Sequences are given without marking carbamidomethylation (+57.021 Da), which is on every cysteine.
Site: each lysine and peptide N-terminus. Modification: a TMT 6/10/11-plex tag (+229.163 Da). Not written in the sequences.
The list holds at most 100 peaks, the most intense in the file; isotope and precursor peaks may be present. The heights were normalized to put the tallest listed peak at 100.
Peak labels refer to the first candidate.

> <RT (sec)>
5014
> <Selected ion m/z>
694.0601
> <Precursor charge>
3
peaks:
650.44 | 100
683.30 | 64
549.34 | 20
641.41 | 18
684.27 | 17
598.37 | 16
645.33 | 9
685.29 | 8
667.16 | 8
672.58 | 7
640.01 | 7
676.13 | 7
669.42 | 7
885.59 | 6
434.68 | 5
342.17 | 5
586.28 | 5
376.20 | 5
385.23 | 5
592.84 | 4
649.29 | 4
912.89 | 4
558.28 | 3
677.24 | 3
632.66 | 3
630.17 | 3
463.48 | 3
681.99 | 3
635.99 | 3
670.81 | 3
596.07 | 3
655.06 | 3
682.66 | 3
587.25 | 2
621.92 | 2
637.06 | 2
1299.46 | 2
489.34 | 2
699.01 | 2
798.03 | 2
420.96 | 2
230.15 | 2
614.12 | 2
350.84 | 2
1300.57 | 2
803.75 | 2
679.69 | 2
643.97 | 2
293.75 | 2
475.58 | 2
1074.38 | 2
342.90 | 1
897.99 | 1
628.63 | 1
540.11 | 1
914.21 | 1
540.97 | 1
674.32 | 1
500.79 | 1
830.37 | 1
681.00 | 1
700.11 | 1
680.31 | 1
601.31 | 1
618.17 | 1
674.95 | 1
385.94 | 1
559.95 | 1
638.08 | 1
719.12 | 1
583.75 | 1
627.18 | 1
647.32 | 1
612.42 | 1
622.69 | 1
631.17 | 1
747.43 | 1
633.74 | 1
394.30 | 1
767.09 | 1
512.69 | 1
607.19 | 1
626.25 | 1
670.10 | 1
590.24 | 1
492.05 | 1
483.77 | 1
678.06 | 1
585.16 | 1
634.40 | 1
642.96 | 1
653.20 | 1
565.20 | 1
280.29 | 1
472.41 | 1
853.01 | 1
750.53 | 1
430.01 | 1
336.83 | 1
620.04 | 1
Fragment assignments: y1 376.20; y2 489.34; y3 586.28; y4 683.30; y6 885.59; b3-H3PO4++ 385.23; b5-H3PO4++ 463.48; b8-H3PO4++ 592.84; b9-H3PO4++ 650.44; b10-H3PO4++ 699.01; a2 672.58; b7-H3PO4++ or y9-NH3++ 549.34; b7++ or y10-H2O++ 598.37; b8++ or y11-H3PO4++ 641.41; y4 13C 684.27
Leading candidate: KLS[+79.9663]VGGDSDPPLK
Confidence: high
Runners-up: none close
Formula: C81[13C]12H158N18[15N]3O29P
Monoisotopic mass: 2079.1586 Da
Precursor error: -0.0 ppm
Intensity explained: 60%
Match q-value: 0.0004
Precursor neutral mass: 2079.158 Da
Residues whose order the peaks leave open: K1-D7, S8-D9

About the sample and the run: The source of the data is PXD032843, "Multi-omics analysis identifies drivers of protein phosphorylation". The sample was prepared from Mus musculus. Sample conditions: strain: Collaborative Cross strains (mixed in multiplex); material: liver; treatment: fasted 6 hours; extract: Fe-NTA phosphopeptide enrichment; multiplexed samples: male and female mice of 58 Collaborative Cross strains plus pooled reference. Enzymatic digestion was performed using trypsin. Ions fragmented via CID. Low-resolution MS/MS; allow 0.5 m/z on fragment masses.